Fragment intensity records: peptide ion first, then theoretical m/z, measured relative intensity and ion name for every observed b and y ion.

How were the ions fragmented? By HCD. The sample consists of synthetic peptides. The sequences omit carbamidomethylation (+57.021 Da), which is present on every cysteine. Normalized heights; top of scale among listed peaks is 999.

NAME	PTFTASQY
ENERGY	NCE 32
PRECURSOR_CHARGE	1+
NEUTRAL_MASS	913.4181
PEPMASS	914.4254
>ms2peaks
• 199.108 [823] "b(2)"
• 310.140 [384] "y(2)"
• 346.176 [758] "b(3)"
• 397.172 [307] "y(3)"
• 447.224 [999] "b(4)"
• 518.261 [318] "b(5)"
• 605.293 [318] "b(6)"

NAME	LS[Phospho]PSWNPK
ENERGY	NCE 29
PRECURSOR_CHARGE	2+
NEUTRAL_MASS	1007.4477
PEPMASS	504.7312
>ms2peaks
• 147.113 [40] "y(1)"
• 244.166 [290] "y(2)"
• 281.090 [420] "b(2)"
• 358.208 [160] "y(3)"
• 364.690 [410] "y(6) 2+"
• 544.288 [200] "y(4)"
• 631.320 [649] "y(5)"
• 728.373 [999] "y(6)"
• 895.371 [60] "y(7)"

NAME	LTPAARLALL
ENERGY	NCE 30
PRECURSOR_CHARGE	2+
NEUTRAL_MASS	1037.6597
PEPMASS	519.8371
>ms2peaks
• 132.102 [60] "y(1)"
• 215.139 [120] "b(2)"
• 245.186 [40] "y(2)"
• 412.771 [999] "y(8) 2+"
• 463.295 [20] "y(9) 2+"
• 656.445 [70] "y(6)"
• 727.482 [80] "y(7)"
• 794.488 [20] "b(8)"
• 824.535 [330] "y(8)"

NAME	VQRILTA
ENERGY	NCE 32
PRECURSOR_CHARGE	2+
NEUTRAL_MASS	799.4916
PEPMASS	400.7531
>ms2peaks
• 191.103 [729] "y(2)"
• 228.134 [120] "b(2)"
• 249.163 [150] "b(4) 2+"
• 305.705 [20] "b(5) 2+"
• 384.235 [859] "b(3)"
• 497.319 [719] "b(4)"
• 573.372 [589] "y(5)"
• 610.404 [919] "b(5)"
• 701.430 [999] "y(6)"
• 711.451 [100] "b(6)"

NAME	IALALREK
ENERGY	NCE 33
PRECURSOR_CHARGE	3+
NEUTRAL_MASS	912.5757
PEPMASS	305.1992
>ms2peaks
• 147.113 [250] "y(1)"
• 185.128 [220] "b(2)"
• 276.155 [20] "y(2)"
• 308.692 [40] "y(5) 2+"
• 365.235 [40] "y(6) 2+"
• 432.257 [90] "y(3)"
• 545.341 [300] "y(4)"
• 616.378 [999] "y(5)"
• 729.462 [80] "y(6)"

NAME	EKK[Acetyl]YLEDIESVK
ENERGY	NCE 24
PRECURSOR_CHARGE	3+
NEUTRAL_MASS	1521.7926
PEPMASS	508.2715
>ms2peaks
• 147.113 [90] "y(1)"
• 246.181 [20] "y(2)"
• 288.174 [30] "y(5) 2+"
• 333.213 [160] "y(3)"
• 345.687 [70] "y(6) 2+"
• 352.703 [30] "b(5) 2+"
• 417.224 [20] "b(6) 2+"
• 462.256 [490] "y(4)"
• 466.750 [20] "y(8) 2+"
• 474.737 [20] "b(7) 2+"
• 575.340 [250] "y(5)"
• 591.314 [90] "b(4)"
• 633.335 [20] "y(10) 2+"
• 690.367 [999] "y(6)"
• 704.398 [60] "b(5)"
• 819.409 [569] "y(7)"
• 932.494 [30] "y(8)"
• 948.467 [100] "b(7)"

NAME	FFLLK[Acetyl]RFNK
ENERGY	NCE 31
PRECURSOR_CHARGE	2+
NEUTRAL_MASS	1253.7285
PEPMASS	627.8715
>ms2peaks
• 147.113 [90] "y(1)"
• 261.156 [160] "y(2)"
• 295.144 [949] "b(2)"
• 367.719 [20] "y(5) 2+"
• 408.228 [340] "b(3)"
• 424.261 [120] "y(6) 2+"
• 480.803 [619] "y(7) 2+"
• 521.312 [30] "b(4)"
• 554.337 [470] "y(8) 2+"
• 564.325 [190] "y(4)"
• 734.431 [509] "y(5)"
• 847.515 [849] "y(6)"
• 960.599 [999] "y(7)"
• 994.587 [80] "b(7)"
• 1107.667 [110] "y(8)"
• 1108.630 [180] "b(8)"

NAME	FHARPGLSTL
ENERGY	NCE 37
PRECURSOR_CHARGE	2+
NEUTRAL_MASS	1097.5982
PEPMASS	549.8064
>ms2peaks
• 132.102 [140] "y(1)"
• 233.150 [170] "y(2)"
• 285.135 [629] "b(2)"
• 333.677 [30] "b(6) 2+"
• 356.172 [70] "b(3)"
• 390.219 [50] "b(7) 2+"
• 433.735 [70] "b(8) 2+"
• 476.272 [250] "y(9) 2+"
• 512.273 [100] "b(4)"
• 587.340 [130] "y(6)"
• 666.347 [90] "b(6)"
• 743.441 [110] "y(7)"
• 779.431 [110] "b(7)"
• 814.478 [999] "y(8)"
• 866.463 [80] "b(8)"
• 951.537 [100] "y(9)"
• 967.511 [20] "b(9)"

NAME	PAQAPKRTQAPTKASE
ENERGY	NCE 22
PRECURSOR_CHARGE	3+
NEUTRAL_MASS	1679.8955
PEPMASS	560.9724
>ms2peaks
• 148.060 [90] "y(1)"
• 169.097 [270] "b(2)"
• 235.092 [340] "y(2)"
• 297.156 [430] "b(3)"
• 306.130 [80] "y(3)"
• 368.193 [350] "b(4)"
• 375.224 [40] "b(7) 2+"
• 489.778 [70] "b(9) 2+"
• 525.296 [200] "b(10) 2+"
• 544.788 [60] "y(10) 2+"
• 624.346 [60] "b(12) 2+"
• 632.325 [100] "y(6)"
• 657.362 [999] "y(12) 2+"
• 688.394 [290] "b(13) 2+"
• 692.881 [609] "y(13) 2+"
• 723.912 [340] "b(14) 2+"
• 756.910 [500] "y(14) 2+"
• 792.429 [220] "y(15) 2+"